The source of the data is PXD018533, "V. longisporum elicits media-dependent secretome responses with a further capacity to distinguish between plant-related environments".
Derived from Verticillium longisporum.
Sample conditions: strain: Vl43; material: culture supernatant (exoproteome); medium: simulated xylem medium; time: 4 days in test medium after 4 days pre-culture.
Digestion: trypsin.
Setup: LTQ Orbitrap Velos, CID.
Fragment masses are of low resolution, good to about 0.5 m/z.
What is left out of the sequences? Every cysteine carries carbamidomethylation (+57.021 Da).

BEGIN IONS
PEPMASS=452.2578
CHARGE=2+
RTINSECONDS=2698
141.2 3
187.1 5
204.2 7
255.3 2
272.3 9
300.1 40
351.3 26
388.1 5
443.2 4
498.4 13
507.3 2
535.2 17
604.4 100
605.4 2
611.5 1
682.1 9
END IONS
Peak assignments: y4 507.3, y5 +P 604.4, b2 +LW 300.1, a2 272.3, prec-H2O^2+ 443.2, y5 isotope 605.4
Proposed peptide: LWPNVFK
Probability: 0.90
Molecular formula: C46H66N10O9
Neutral mass: 902.501 Da
Order not fixed by the main ion series: L1-W2, N4-K7